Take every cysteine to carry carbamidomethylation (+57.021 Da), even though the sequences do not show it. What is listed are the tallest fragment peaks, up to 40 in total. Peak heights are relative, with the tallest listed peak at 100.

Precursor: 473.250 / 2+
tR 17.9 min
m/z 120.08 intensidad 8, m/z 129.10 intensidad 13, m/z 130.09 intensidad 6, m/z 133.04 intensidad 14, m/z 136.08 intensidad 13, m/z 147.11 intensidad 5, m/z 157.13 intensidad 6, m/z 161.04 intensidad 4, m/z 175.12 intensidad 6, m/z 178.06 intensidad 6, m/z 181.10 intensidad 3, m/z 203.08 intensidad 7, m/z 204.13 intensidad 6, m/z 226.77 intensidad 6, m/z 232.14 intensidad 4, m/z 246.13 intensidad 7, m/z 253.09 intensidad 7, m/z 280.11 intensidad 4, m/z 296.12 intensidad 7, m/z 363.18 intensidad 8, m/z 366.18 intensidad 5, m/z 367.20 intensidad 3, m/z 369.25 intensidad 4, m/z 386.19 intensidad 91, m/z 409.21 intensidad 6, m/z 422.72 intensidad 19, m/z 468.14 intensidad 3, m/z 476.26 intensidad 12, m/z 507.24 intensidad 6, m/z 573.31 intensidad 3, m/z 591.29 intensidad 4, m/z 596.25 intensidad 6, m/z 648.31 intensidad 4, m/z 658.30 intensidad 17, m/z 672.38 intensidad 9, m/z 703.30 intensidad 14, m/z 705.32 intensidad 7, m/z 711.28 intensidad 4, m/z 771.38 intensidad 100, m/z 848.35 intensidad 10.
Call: CIVNGGGIR [probable]
Formula: C38H68N14O12S; Protein: Snake venom 5'-nucleotidase (A0A1L8D667); Termini: one end was not made by the enzyme
Peak identities: {"a1": 133.04, "y1": 175.12, "a2": 246.13, "y6": 573.31, "b7": 658.30, "y7": 672.38, "b8": 771.38}

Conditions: Conditions of this sample: material: venom (pooled per species); extract: in-solution tryptic digest (FASP); setting: wild-caught, Amazon rainforest. Proteolysis: trypsin. Measured on Orbitrap Exploris 480.